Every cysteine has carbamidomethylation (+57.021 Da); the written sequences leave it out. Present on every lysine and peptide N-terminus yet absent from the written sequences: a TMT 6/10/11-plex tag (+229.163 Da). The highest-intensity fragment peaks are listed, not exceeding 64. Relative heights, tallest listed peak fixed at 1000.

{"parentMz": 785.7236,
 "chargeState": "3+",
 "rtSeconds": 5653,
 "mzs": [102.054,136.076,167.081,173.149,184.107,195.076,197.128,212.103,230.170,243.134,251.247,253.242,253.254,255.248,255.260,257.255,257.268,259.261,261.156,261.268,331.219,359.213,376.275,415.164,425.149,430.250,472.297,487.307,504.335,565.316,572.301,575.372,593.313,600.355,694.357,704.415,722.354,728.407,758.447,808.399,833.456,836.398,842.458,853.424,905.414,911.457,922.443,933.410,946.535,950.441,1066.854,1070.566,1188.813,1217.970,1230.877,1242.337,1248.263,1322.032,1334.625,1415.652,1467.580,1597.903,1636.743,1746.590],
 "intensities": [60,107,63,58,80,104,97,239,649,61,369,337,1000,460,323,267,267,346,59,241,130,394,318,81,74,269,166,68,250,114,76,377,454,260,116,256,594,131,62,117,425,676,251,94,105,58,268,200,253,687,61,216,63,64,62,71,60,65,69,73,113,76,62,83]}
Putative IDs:
* EAYENNPNM[+15.9949]TLEEAQK - 0.99
PTMs: oxidation on M9; Formula: C94[13C]8H161N23[15N]2O36S; Calculated monoisotopic mass: 2354.1466 Da; Error: +1.0 ppm; Matched intensity: 52%; Bond coverage: 12 of 15; Observed mass: 2354.149 Da
Peak labels: 102.05: immonium E | 136.08: immonium Y | 184.11: int(NP-CO) | 212.10: int(NP) | 230.17: cleaved tag | 243.13: int(LE) | 331.22: a1 | 359.21: b1 | 376.28: y1 | 430.25: b2 | 487.31: y2-NH3 | 504.34: y2 | 565.32: a3 | 575.37: y3 | 593.31: b3 | 694.36: y10-H2O++ | 704.42: y4 | 722.35: b4 | 808.40: y12-H2O++ | 833.46: y5 | 836.40: b5 | 922.44: a6 | 933.41: b6-NH3 | 946.54: y6 | 950.44: b6

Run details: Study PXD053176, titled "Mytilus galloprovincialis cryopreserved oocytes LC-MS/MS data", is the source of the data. The analysed material came from Mytilus galloprovincialis. Sample details: material: oocytes; multiplexed conditions: seawater control, DMSO 1.5 M, ethylene glycol 1.5 M, each cryoprotectant with flash freezing or monitored slow freezing; fraction: 2. The digest was prepared with trypsin. Instrument for these spectra: LTQ Orbitrap Elite.